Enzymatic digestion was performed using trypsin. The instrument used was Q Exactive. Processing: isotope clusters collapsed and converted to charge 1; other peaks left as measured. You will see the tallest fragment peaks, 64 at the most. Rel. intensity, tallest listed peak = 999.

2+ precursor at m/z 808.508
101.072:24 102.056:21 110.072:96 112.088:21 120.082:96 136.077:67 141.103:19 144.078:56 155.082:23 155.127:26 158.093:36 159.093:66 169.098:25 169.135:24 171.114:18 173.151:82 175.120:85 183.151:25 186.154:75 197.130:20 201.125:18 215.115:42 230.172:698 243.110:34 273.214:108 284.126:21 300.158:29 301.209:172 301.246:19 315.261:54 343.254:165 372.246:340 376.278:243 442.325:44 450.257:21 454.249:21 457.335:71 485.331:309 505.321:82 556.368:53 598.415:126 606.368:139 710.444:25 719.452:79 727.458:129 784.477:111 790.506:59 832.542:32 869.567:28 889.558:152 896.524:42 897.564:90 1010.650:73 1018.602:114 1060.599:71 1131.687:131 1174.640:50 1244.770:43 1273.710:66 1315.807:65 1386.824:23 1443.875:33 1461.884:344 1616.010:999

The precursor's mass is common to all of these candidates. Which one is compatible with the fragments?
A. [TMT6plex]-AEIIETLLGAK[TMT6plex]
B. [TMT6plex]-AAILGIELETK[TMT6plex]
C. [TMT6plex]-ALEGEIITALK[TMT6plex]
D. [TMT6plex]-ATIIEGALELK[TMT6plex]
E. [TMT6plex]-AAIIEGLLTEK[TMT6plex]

The answer is E. Matched b and y ion counts: 3 for A, 13 for B, 3 for C, 3 for D and 18 for E.

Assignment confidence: very strong, 99%
Fragment annotation:
102.056	immonium E
171.114	GL internal
230.172	whole tag
273.214	a1
300.158	IEG internal
301.209	b1
372.246	b2
376.278	y1
457.335	a3
485.331	b3
505.321	y2
598.415	b4
606.368	y3
719.452	y4
727.458	b5
784.477	b6
832.542	y5
869.567	a7
889.558	y6
897.564	b7
1010.650	b8
1018.602	y7
1131.687	y8
1244.770	y9
1315.807	y10
1616.010	precursor